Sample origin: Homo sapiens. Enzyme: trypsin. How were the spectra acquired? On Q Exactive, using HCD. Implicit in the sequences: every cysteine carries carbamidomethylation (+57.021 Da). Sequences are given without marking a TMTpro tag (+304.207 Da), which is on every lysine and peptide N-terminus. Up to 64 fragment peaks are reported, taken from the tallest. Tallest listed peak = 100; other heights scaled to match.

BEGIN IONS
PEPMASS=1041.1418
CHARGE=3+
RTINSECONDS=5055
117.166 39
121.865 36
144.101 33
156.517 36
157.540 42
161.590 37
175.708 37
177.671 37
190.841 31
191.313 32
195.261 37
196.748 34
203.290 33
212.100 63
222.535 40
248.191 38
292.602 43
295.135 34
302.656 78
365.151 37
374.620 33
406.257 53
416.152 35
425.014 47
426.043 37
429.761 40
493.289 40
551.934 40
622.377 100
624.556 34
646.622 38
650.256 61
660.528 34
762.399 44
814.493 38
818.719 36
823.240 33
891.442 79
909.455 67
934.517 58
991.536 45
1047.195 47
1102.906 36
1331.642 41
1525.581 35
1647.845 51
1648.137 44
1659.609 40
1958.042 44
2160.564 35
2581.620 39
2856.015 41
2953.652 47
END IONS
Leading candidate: TSS[Phospho]FAEPGGGGGGGGGGPGGSASGPGGTGGGK
Confidence: 50%
Competing matches: TS[Phospho]SFAEPGGGGGGGGGGPGGSASGPGGTGGGK (confidence 5%)
The site of the modification is ambiguous.
Measured neutral mass: 3120.404 Da
Labelled peaks, taking the likeliest candidate:
406.257  b_1
493.289  b_2
622.377  y_4
909.455  b_6-H3PO4
934.517  y_8
991.536  y_9